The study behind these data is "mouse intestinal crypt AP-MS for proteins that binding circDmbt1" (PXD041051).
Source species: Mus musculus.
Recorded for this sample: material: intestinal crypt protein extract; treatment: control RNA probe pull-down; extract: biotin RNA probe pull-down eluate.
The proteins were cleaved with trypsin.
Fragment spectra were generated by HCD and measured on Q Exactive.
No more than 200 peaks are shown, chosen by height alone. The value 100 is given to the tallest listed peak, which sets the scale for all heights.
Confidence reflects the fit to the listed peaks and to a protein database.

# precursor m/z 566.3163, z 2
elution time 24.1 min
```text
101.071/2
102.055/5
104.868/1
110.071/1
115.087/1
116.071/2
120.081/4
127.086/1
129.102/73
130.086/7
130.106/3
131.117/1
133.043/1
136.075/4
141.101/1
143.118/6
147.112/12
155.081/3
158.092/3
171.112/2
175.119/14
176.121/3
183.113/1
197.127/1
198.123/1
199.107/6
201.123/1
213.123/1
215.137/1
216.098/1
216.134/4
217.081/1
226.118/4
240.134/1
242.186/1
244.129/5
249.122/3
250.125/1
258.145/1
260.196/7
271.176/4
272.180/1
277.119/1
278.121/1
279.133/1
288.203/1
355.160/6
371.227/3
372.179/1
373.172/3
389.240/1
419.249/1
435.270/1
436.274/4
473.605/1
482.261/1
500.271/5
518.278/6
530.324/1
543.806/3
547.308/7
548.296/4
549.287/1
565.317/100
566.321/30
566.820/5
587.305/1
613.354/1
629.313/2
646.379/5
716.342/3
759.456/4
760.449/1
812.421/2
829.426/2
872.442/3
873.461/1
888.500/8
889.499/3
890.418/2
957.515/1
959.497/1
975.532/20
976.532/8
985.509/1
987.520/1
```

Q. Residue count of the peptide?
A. Length: 9 residues.

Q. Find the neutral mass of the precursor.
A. 1130.618 Da, which is the difference m/z − 1.00728 multiplied by 2.

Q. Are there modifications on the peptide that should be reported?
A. Yes, it carries carbamidomethylation on the N-terminus.

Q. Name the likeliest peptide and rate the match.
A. (+57.02)-VSELKEELK
Estimated confidence: probable, 90%
Alternative assignments: none

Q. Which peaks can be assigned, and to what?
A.
147.112: y1
260.196: y2
389.240: y3
518.278: y4
646.379: y5
759.456: y6
888.500: y7
975.532: y8
244.129: b2
373.172: b3
872.442: b7
985.509: b8
130.086: y1-17
242.186: y2-18
371.227: y3-18
500.271: y4-18
957.515: y8-18
226.118: b2-18
355.160: b3-18
129.102: a1
216.134: a2
217.081: int. SE
240.134: int. KE-18
258.145: int. KE
102.055: Imm-E
130.106: a1+i
889.499: y7+i
976.532: y8+i